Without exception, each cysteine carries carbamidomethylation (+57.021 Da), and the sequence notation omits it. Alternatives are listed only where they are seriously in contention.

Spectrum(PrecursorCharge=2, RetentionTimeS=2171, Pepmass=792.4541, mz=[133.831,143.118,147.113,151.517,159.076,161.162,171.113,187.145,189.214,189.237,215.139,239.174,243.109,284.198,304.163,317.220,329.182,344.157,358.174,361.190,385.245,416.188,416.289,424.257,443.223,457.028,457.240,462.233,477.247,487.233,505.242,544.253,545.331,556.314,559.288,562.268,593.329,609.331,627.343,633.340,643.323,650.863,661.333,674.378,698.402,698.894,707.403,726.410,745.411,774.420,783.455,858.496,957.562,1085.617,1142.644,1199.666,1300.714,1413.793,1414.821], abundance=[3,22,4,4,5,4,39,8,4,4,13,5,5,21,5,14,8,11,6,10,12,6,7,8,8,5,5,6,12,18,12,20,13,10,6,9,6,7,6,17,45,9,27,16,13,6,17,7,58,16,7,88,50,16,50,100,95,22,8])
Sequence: AVLTGGQVIAEEVGLK
Certainty: 0.99
Close rivals: none found
Modifications: none; Elemental formula: C70H122N18O23; Precursor error: +0.4 ppm; Bond coverage: 13 of 15; Taxon: Ferrimicrobium acidiphilum; Peptide ends: one end was not made by the enzyme
Labelled peaks: 143.118 (a2), 147.113 (y1), 159.076 (int TG), 171.113 (b2), 187.145 (int LT-CO), 215.139 (int LT), 243.109 (int GGQ), 284.198 (b3), 317.220 (y3), 329.182 (int LTGG), 344.157 (int TGGQ), 385.245 (b4), 416.289 (y4), 424.257 (b5-H2O), 545.331 (y5), 609.331 (b7-H2O), 627.343 (b7), 650.863 (y13++), 674.378 (y6), 698.402 (y14-H2O++), 698.894 (y14-NH3++), 707.403 (y14++), 726.410 (b8), 745.411 (y7), 783.455 (p-H2O++), 858.496 (y8), 957.562 (y9), 1085.617 (y10), 1142.644 (y11), 1199.666 (y12), 1300.714 (y13), 1413.793 (y14)

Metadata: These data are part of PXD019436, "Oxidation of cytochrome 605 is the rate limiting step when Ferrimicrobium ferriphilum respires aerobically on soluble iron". The sample was obtained from Ferrimicrobium acidiphilum DSM 19497. The enzyme used for digestion was trypsin. Measured on Orbitrap Fusion (HCD).